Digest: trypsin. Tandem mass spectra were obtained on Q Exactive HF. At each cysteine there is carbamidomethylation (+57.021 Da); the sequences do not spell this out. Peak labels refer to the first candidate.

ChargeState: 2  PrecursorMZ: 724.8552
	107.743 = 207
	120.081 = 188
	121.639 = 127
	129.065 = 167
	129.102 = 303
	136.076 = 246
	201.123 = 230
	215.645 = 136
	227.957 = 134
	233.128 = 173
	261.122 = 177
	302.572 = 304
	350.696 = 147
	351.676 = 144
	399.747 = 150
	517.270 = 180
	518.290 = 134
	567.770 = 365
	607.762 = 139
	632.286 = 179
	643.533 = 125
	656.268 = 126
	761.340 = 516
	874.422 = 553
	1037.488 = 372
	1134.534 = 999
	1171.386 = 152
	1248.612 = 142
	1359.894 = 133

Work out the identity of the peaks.
517.270 = y4, 761.340 = y6 +ED, 874.422 = y7 +L, 1037.488 = y8 +Y, 1134.534 = y9 +P, 567.770 = y9++, 201.123 = b2 +IS, 233.128 = internal PY-CO, 261.122 = internal PY, 136.076 = immonium Y

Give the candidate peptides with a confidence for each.
* ISNPYLEDNVER: very high, 99%

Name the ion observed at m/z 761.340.
Ion: y6. m/z: 761.340. Corresponds to the last 6 residues (EDNVER), charge 1+.

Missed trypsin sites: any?
Count: 0.